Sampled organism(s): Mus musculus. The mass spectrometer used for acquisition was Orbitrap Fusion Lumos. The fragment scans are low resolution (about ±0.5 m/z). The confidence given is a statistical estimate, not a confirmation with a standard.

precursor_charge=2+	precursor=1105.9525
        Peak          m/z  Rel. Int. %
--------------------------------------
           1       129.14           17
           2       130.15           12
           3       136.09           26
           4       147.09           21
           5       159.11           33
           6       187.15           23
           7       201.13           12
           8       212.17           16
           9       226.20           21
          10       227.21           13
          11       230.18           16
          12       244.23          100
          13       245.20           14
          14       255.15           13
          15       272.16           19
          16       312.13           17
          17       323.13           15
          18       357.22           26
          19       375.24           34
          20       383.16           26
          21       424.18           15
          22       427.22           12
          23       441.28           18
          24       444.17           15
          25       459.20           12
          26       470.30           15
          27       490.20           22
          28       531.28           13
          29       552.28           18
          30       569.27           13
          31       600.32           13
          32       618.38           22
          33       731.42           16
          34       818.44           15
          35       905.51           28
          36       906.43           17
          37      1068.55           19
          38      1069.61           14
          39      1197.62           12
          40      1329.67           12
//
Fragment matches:
m/z 129.14: y(1)-H2O+
m/z 136.09: Imm-Y
m/z 147.09: y(1)+
m/z 159.11: a(2)+
m/z 187.15: b(2)+
m/z 226.20: y(2)-H2O+
m/z 230.18: a(3)+
m/z 244.23: y(2)+
m/z 357.22: y(3)-H2O+
m/z 375.24: y(3)+
m/z 441.28: b(5)-H3PO4+
m/z 490.20: y(4)+
m/z 569.27: b(6)-H3PO4+
m/z 600.32: y(5)-H2O+
m/z 618.38: y(5)+
m/z 731.42: y(6)+
m/z 818.44: y(7)+
m/z 905.51: y(8)+
m/z 906.43: y(8)+ iso1
m/z 1068.55: y(9)+
m/z 1069.61: y(9)+ iso1
m/z 1197.62: y(10)+
Interpretation: SVAS[+79.9663]NQSEMEYSSLQDMPK - 45%; SVASNQS[+79.9663]EMEYSSLQDMPK - 45%; S[+79.9663]VASNQSEMEYSSLQDMPK - 5%
Protein: Cell cycle and apoptosis regulator protein 2 (Ccar2, Q8VDP4); Location: 674-692; Species: Mus musculus